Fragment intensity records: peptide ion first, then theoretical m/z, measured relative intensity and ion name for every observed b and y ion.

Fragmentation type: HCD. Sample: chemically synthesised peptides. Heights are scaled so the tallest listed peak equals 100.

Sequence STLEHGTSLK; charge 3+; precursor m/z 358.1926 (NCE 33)
147.113, 100.0% = y1
189.087, 20.0% = b2
260.197, 17.0% = y2
321.682, 71.0% = y6^2
347.229, 18.0% = y3
386.203, 8.0% = y7^2
442.745, 13.0% = y8^2
448.277, 13.0% = y4
505.298, 69.0% = y5
625.294, 15.0% = b6
642.357, 51.0% = y6
726.342, 5.0% = b7
771.400, 23.0% = y7

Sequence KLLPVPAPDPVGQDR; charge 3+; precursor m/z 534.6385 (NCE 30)
175.119, 5.0% = y1
242.186, 1.0% = b2
324.726, 9.0% = b6^2
336.177, 76.0% = y6^2
355.270, 12.0% = b3
360.244, 1.0% = b7^2
393.691, 3.0% = y7^2
418.204, 2.0% = y3
442.217, 53.0% = y8^2
452.323, 6.0% = b4
466.284, 1.0% = b9^2
475.226, 44.0% = y4
477.736, 2.0% = y9^2
514.811, 3.0% = b10^2
526.262, 10.0% = y10^2
551.392, 72.0% = b5
574.294, 16.0% = y5
671.347, 100.0% = y6
719.481, 53.0% = b7
786.374, 14.0% = y7
883.427, 34.0% = y8
931.561, 22.0% = b9
954.464, 4.0% = y9
1051.517, 3.0% = y10

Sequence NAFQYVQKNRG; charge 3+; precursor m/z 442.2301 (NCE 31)
186.087, 21.1% = b2
232.140, 5.6% = y2
237.643, 2.8% = y4^2
301.672, 5.6% = y5^2
333.156, 5.6% = b3
346.183, 36.6% = y3
351.206, 18.3% = y6^2
432.738, 52.1% = y7^2
474.278, 63.4% = y4
496.767, 36.6% = y8^2
570.301, 53.5% = y9^2
602.337, 100.0% = y5
605.820, 18.3% = y10^2
625.325, 2.8% = b10^2
701.405, 73.2% = y6
864.469, 77.4% = y7
992.527, 11.3% = y8

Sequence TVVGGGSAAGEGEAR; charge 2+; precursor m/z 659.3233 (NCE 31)
175.119, 4.0% = y1
201.123, 79.0% = b2
246.156, 10.0% = y2
300.192, 6.0% = b3
357.213, 2.0% = b4
432.220, 13.0% = y4
471.256, 2.0% = b6
481.220, 1.0% = y11^2
509.731, 3.0% = y12^2
558.288, 2.0% = b7
559.265, 16.0% = y13^2
561.263, 4.0% = y5
618.284, 38.0% = y6
689.321, 37.0% = y7
760.358, 22.0% = y8
847.390, 14.0% = y9
886.427, 14.0% = b11
904.412, 17.0% = y10
961.433, 29.0% = y11
1018.455, 100.0% = y12
1117.523, 57.0% = y13

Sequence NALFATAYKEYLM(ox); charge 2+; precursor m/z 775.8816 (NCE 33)
166.053, 43.0% = y1
186.087, 56.0% = b2
279.137, 20.0% = y2
299.171, 100.0% = b3
442.201, 6.0% = y3
446.240, 9.0% = b4
517.277, 5.0% = b5
571.243, 3.0% = y4
618.325, 3.0% = b6
689.362, 2.0% = b7
699.338, 16.0% = y5
852.425, 1.0% = b8
862.401, 17.0% = y6
933.439, 12.0% = y7
1034.486, 15.0% = y8
1105.523, 16.0% = y9
1109.563, 5.0% = b10
1252.592, 13.0% = y10
1272.626, 3.0% = b11
1365.676, 2.0% = y11
1385.710, 1.0% = b12

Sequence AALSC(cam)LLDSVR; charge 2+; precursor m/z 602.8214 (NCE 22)
143.081, 15.0% = b2
175.119, 11.0% = y1
256.166, 39.0% = b3
274.187, 6.0% = y2
343.198, 28.0% = b4
361.219, 18.0% = y3
431.726, 10.0% = y7^2
475.242, 25.0% = y8^2
476.246, 53.0% = y4
503.228, 15.0% = b5
531.784, 89.0% = y9^2
567.303, 8.0% = y10^2
589.330, 63.0% = y5
616.312, 21.0% = b6
702.414, 42.0% = y6
729.396, 16.0% = b7
844.423, 10.0% = b8
862.445, 59.0% = y7
931.455, 6.0% = b9
949.477, 100.0% = y8
1030.524, 3.0% = b10
1062.561, 16.0% = y9

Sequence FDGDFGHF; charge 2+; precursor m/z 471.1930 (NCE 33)
166.086, 42.0% = y1
263.103, 44.0% = b2
303.145, 100.0% = y2
320.124, 7.0% = b3
360.167, 48.0% = y3
507.235, 45.0% = y4
622.262, 10.0% = y5
679.283, 86.0% = y6
776.300, 21.0% = b7
794.310, 82.0% = y7

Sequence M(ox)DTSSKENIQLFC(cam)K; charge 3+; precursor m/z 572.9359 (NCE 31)
147.113, 27.0% = y1
263.070, 74.0% = b2
284.152, 4.0% = y4^2
307.143, 93.0% = y2
364.117, 6.0% = b3
454.212, 72.0% = y3
567.296, 100.0% = y4
590.313, 14.0% = y9^2
633.829, 24.0% = y10^2
666.276, 6.0% = b6
677.345, 81.0% = y11^2
695.354, 75.0% = y5
727.869, 54.0% = y12^2
785.383, 27.0% = y13^2
808.439, 20.0% = y6
909.362, 25.0% = b8
922.482, 25.0% = y7
1051.524, 23.0% = y8

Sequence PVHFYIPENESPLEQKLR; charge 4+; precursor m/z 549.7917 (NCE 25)
288.203, 1.0% = y2
295.184, 1.0% = y7^3
322.663, 10.0% = b5^2
334.187, 3.0% = b3
379.205, 9.0% = b6^2
427.732, 4.0% = b7^2
442.272, 6.0% = y7^2
480.588, 94.0% = y12^3
481.256, 18.0% = b4
485.788, 10.0% = y8^2
492.253, 2.0% = b8^2
518.282, 3.0% = y13^3
544.357, 3.0% = y4
550.309, 10.0% = y9^2
607.330, 27.0% = y10^2
613.796, 1.0% = b10^2
644.319, 44.0% = b5
657.312, 70.0% = b11^2
671.852, 15.0% = y11^2
673.399, 2.0% = y5
720.378, 100.0% = y12^2
757.403, 33.0% = b6
776.920, 2.0% = y13^2
786.483, 1.0% = y6
883.536, 6.0% = y7
970.568, 3.0% = y8
983.499, 1.0% = b8

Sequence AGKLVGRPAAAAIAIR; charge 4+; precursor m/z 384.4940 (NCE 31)
129.066, 1.0% = b2
175.119, 29.0% = y1
180.124, 2.0% = y3^2
236.666, 3.0% = y4^2
257.161, 6.0% = b3
288.203, 21.0% = y2
341.722, 2.0% = b7^2
359.240, 100.0% = y3
370.245, 13.0% = b4
425.767, 9.0% = b9^2
461.285, 22.0% = b10^2
469.313, 5.0% = b5
472.324, 27.0% = y4
496.804, 29.0% = b11^2
532.322, 14.0% = b12^2
533.828, 2.0% = y11^2
543.361, 8.0% = y5
639.904, 2.0% = y13^2
682.436, 4.0% = b7
779.489, 4.0% = b8
850.526, 1.0% = b9
921.563, 3.0% = b10
992.600, 4.0% = b11
1063.637, 2.0% = b12

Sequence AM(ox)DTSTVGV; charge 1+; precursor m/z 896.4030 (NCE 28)
219.080, 18.0% = b2
334.107, 38.0% = b3
435.154, 100.0% = b4
522.186, 14.0% = b5
623.234, 32.0% = b6
722.303, 48.0% = b7
779.324, 9.0% = b8

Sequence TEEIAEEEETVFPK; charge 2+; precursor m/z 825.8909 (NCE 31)
147.113, 8.0% = y1
231.098, 82.0% = b2
244.166, 42.0% = y2
360.140, 100.0% = b3
391.234, 45.0% = y3
473.224, 10.0% = b4
490.302, 5.0% = y4
544.261, 4.0% = b5
591.350, 11.0% = y5
673.304, 3.0% = b6
720.393, 10.0% = y6
802.346, 4.0% = b7
849.435, 14.0% = y7
931.389, 3.0% = b8
978.478, 25.0% = y8
1107.520, 32.0% = y9
1178.558, 64.0% = y10
1291.642, 14.0% = y11
1420.684, 11.0% = y12

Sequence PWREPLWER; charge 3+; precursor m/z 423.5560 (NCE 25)
175.119, 7.0% = y1
245.624, 2.0% = y3^2
284.139, 2.0% = b2
285.145, 11.0% = b4^2
304.162, 6.0% = y2
333.672, 13.0% = b5^2
350.692, 2.0% = y5^2
390.214, 11.0% = b6^2
483.253, 2.0% = b7^2
490.241, 31.0% = y3
493.264, 17.0% = y7^2
569.283, 6.0% = b4
586.304, 100.0% = y8^2
603.325, 4.0% = y4
666.336, 2.0% = b5
700.378, 7.0% = y5
779.420, 4.0% = b6
829.420, 1.0% = y6